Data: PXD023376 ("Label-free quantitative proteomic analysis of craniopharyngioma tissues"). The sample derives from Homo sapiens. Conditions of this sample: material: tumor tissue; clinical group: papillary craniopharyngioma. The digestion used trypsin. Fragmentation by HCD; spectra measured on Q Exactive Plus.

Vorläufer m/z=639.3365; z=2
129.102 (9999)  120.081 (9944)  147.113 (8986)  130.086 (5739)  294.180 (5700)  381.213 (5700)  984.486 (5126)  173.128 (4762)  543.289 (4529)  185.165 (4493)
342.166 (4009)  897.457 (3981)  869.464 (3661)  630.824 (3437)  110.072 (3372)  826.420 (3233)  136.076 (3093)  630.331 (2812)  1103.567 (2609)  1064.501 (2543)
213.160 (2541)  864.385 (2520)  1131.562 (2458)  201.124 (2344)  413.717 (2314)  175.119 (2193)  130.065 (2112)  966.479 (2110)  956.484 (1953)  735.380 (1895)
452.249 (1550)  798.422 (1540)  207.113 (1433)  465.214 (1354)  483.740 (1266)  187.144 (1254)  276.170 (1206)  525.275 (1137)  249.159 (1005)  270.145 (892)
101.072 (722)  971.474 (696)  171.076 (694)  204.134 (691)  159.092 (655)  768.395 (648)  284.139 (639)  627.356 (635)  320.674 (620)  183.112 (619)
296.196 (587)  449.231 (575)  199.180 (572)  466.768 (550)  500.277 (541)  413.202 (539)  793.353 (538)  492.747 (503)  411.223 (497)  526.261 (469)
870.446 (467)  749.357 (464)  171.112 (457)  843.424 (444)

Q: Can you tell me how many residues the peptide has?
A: Number of residues: 11.

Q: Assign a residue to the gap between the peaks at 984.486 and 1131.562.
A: The gap equals 147.076 and corresponds to phenylalanine (F), which has a residue mass of 147.068.

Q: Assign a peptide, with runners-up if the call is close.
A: REGVTPWASFK
Confidence: 99%

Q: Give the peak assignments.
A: 147.113: y1 | 294.180: y2 | 381.213: y3 | 452.249: y4 | 735.380: y6 | 543.289: b5 | 320.674: b6++ | 826.420: b7 | 413.717: b7++ | 897.457: b8 | 449.231: b8++ | 984.486: b9 | 492.747: b9++ | 1131.562: b10 | 129.102: y1-H2O | 130.086: y1-NH3 | 276.170: y2-H2O | 525.275: b5-H2O | 526.261: b5-NH3 | 966.479: b9-H2O | 483.740: b9-H2O++ | 798.422: a7 | 869.464: a8 | 1103.567: a10 | 630.331: prec-H2O++ | 630.824: prec-NH3++ | 173.128: int VT-CO | 183.112: int VT-H2O | 201.124: int VT | 284.139: int PW | 120.081: imm F | 159.092: imm W

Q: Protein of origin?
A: A-kinase anchor protein 12 (AKAP12, Q02952), residues 604 to 614.

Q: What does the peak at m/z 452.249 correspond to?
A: The peak at m/z 452.249 is y4: the last 4 residues (ASFK), charge 1+.